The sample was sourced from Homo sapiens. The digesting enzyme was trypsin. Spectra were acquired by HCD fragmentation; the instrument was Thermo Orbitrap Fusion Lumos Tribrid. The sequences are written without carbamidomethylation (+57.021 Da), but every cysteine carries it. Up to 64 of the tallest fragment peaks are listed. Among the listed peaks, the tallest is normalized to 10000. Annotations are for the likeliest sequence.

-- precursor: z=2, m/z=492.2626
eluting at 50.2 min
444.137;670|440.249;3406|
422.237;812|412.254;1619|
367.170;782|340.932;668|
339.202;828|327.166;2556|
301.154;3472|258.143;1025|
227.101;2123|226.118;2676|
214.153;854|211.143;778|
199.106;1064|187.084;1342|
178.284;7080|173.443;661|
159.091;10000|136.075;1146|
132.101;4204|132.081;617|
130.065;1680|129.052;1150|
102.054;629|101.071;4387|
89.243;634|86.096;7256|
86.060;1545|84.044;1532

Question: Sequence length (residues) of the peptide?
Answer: A total of 8 residues.

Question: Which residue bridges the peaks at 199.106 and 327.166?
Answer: Gap 128.060: glutamine (Q), residue mass 128.059.

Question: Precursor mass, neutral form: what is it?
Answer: 982.511 Da [(m/z − 1.00728) × 2].

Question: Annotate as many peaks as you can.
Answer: 84.044 [imm. E-18] | 86.096 [imm. L/I] | 101.071 [imm. Q] | 102.054 [imm. E] | 132.101 [y1] | 159.091 [imm. W] | 199.106 [b2] | 211.143 [internal IP] | 226.118 [internal PQ] | 227.101 [internal PE] | 327.166 [b3] | 339.202 [internal PQI] | 412.254 [a4] | 422.237 [b4-18] | 440.249 [b4]

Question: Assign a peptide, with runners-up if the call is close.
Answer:
1) TPQIPEWL - 95%